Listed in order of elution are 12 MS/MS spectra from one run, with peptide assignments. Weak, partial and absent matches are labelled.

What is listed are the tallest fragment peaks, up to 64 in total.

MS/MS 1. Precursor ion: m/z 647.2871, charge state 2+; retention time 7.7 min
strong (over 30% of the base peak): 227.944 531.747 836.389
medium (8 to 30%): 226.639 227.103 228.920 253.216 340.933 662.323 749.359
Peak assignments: 227.103 int(PE); 531.747 y10 2+; 662.323 y6; 749.359 y7; 836.389 y8
Candidates, best first:
1) SGSPESSANTSRN (90%)
Modified residues: none
Precursor mass error: +0.3 ppm

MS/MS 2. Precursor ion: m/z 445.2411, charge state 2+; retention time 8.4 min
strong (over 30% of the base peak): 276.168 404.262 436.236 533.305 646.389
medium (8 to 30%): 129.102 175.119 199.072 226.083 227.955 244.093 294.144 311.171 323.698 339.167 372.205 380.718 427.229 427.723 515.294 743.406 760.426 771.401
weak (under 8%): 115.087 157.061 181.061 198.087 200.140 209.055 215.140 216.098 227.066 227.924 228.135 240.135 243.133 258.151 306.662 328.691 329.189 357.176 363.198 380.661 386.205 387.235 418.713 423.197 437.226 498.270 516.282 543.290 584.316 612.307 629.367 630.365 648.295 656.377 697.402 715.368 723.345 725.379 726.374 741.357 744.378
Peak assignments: 175.119 y1; 200.140 int(NL-CO); 215.140 int(LE-CO); 216.098 a2; 226.083 b2-H2O; 227.066 b2-NH3; 228.135 int(NL); 243.133 int(LE); 244.093 b2; 276.168 y2; 323.698 y5 2+; 339.167 b3-H2O; 357.176 b3; 372.205 y6-NH3 2+; 380.718 y6 2+; 387.235 y3-NH3; 404.262 y3; 436.236 prec-H2O 2+; 515.294 y4-H2O; 516.282 y4-NH3; 533.305 y4; 629.367 y5-NH3; 646.389 y5; 715.368 b6; 743.406 y6-NH3; 760.426 y6
Candidates, best first:
1) ENLEKTR (95%)
Modified residues: none
Precursor mass error: +1.3 ppm

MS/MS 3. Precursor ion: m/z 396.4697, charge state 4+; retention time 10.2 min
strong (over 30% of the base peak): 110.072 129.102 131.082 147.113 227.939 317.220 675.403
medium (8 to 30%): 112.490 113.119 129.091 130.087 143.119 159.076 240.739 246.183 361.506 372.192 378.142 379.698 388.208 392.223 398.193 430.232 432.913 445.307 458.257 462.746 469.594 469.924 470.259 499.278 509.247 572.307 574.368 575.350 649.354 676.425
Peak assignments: 110.072 immonium H; 129.102 y1-H2O; 130.087 y1-NH3; 131.082 a2; 147.113 y1; 159.076 b2; 246.183 y2; 317.220 y3; 398.193 b7 2+; 430.232 int(TEKA); 432.913 y11 3+; 445.307 y4; 499.278 y13 3+; 509.247 int(HKQD); 675.403 y6
Candidates, best first:
1) SAQHKQDLTEKAVK (98%)
Modified residues: none
Precursor mass error: +1.4 ppm

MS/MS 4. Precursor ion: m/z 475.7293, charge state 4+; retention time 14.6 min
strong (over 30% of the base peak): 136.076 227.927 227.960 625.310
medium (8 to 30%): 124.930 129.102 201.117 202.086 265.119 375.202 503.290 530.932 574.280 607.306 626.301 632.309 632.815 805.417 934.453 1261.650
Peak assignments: 136.076 immonium Y; 265.119 a2; 375.202 y3; 503.290 y4; 632.309 y11 2+; 632.815 y11 2+ 13C; 805.417 y7; 934.453 y8
Candidates, best first:
1) YEESKSELESSQKEAR (90%)
Modified residues: none
Precursor mass error: +1.2 ppm

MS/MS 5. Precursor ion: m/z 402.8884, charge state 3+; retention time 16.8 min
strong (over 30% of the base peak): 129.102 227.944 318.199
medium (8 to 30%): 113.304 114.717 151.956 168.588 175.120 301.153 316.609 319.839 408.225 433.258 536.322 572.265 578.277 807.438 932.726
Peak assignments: 129.102 y1-H2O; 301.153 int(KGD); 318.199 y5 2+; 408.225 y3; 536.322 y4; 572.265 b6; 807.438 y7
Candidates, best first:
1) DGVKGDVKNFK (90%)
Modified residues: none
Precursor mass error: +2.4 ppm

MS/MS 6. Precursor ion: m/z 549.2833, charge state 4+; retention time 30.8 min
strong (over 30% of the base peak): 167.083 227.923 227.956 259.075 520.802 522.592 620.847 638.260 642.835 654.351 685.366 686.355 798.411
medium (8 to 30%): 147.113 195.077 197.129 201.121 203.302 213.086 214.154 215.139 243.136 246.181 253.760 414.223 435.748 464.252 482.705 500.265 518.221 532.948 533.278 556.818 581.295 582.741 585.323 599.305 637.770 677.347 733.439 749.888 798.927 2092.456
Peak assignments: 214.154 a2; 414.223 y10 3+; 464.252 y7 2+; 500.265 y12 3+; 520.802 y8 2+; 581.295 b5-H2O; 585.323 y9 2+; 599.305 b5; 620.847 y10 2+; 685.366 y11 2+; 749.888 y12 2+; 798.411 y13 2+
Candidates, best first:
1) QLEVEPEEAELENRQKPR (90%)
Modified residues: none
Precursor mass error: +0.7 ppm

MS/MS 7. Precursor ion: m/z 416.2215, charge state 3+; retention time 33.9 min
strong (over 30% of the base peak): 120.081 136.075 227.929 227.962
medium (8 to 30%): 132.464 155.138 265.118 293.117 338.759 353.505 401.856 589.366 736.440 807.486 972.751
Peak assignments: 120.081 immonium F; 136.075 immonium Y; 589.366 y5; 736.440 y6; 807.486 y7
Candidates, best first:
1) FYEAFSKNLK (90%)
Modified residues: none
Precursor mass error: +2.6 ppm

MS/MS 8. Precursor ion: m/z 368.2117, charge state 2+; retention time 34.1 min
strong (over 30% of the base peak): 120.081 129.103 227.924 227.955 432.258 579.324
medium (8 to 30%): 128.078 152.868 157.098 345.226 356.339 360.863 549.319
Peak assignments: 120.081 immonium F; 129.103 a2; 157.098 b2; 345.226 y3; 432.258 y4; 579.324 y5
Candidates, best first:
1) GVFSGLR (75%)

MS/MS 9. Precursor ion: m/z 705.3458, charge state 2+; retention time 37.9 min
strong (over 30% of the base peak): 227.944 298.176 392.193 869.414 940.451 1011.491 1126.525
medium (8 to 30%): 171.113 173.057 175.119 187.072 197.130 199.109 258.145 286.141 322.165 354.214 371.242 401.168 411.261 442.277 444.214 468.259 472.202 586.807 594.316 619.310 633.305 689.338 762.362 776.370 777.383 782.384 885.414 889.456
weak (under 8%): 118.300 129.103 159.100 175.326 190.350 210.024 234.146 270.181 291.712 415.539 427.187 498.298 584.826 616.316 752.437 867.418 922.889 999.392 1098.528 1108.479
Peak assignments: no assignments
Candidates, best first: none found

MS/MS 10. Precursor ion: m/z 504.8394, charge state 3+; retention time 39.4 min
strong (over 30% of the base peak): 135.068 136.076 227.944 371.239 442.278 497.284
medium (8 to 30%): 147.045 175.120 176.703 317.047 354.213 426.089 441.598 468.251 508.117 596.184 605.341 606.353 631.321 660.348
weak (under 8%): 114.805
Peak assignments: no assignments
Candidates, best first: no reliable match

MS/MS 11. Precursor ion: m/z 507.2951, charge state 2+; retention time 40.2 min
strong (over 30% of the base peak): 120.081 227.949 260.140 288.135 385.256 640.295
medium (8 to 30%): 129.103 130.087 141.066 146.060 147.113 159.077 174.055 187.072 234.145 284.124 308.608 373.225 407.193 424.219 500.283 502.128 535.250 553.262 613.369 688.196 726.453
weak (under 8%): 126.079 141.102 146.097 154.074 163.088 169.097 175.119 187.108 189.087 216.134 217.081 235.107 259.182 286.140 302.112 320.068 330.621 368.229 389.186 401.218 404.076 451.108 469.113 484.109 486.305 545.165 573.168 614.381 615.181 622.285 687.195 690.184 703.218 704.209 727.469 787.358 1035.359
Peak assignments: no assignments
Candidates, best first: no peptide assigned

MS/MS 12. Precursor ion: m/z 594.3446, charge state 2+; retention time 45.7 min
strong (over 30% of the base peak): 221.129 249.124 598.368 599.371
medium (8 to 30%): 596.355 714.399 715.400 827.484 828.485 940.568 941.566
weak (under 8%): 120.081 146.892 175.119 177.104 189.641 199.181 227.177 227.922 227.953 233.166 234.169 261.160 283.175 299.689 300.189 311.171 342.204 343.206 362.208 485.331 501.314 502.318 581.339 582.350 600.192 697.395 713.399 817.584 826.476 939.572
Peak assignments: no assignments
Candidates, best first: unassigned

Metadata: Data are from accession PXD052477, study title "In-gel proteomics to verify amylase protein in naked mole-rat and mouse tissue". Organisms in this study: Mus musculus and Heterocephalus glaber. Recorded for this sample: extract: in-gel tryptic digest. The protein sample was treated with trypsin for digestion. Instrument used: Orbitrap Exploris 480. Fragmentation used: HCD.